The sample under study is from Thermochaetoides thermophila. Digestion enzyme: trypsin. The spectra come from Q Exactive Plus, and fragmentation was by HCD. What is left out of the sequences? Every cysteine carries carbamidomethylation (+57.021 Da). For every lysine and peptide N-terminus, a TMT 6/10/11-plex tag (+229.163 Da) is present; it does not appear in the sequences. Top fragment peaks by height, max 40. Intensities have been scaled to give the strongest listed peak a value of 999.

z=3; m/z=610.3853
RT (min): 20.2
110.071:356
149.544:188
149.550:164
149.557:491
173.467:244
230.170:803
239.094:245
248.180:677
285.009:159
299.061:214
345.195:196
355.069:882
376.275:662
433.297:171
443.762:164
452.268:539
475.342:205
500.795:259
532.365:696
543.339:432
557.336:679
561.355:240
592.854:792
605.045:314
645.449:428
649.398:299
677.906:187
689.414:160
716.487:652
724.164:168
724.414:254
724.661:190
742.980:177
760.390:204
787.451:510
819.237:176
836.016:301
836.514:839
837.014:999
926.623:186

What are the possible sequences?
#1 DSKNPLALGVK	99%

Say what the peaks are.
376.275  y1+
475.342  y2+
532.365  y3+
645.449  y4+
716.487  y5+
926.623  y7+
742.980  y10++
345.195  b1+
452.268  b4++
500.795  b5++
557.336  b6++
592.854  b7++
649.398  b8++
677.906  b9++
230.170  tag ion

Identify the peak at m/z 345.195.
m/z 345.195 is assigned as b1+, that is, the first residue (D), charge 1+.

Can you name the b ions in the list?
b1, b4, b5, b6, b7, b8 and b9.

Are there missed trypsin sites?
Cleavage did not occur after K3; the total is 1.

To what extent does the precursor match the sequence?
Calculation gives m/z 610.3870, hence an error of -2.7 ppm.